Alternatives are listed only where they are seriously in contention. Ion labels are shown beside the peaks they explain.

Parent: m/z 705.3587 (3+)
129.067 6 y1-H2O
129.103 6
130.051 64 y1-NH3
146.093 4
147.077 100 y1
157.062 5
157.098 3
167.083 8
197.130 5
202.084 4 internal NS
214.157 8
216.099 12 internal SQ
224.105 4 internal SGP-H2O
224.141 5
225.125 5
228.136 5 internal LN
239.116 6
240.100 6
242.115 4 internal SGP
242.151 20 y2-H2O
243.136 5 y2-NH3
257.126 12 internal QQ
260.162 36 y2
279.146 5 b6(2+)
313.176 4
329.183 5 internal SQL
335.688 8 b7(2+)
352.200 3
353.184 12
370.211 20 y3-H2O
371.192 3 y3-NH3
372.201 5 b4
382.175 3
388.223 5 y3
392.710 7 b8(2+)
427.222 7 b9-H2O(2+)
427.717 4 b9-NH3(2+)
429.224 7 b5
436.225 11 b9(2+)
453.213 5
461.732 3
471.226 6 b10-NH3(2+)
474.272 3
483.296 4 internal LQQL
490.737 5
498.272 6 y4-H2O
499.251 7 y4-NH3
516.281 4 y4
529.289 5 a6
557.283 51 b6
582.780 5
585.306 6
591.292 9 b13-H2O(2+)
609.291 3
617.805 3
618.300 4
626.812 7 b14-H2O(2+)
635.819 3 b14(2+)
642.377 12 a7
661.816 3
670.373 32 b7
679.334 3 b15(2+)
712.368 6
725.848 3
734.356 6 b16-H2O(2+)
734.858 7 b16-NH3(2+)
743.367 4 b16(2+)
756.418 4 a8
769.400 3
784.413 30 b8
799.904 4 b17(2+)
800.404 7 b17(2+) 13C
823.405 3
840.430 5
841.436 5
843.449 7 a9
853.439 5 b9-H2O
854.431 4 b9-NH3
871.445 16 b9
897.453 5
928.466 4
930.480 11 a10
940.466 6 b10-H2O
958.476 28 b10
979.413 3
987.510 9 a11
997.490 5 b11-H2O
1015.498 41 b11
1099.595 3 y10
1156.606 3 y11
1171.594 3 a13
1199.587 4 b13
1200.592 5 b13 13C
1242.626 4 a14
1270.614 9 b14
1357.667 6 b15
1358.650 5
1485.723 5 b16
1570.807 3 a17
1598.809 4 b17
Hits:
1) RSAGGQLNSSGPSASQLQQLQ	confident
PTMs: none | Calculated mass: 2113.0512 Da | Precursor mass error: +1.4 ppm | Share of listed intensity explained: 82% | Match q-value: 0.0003

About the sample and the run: The protease used was trypsin. Which instrument and fragmentation? Orbitrap Exploris 480 and HCD.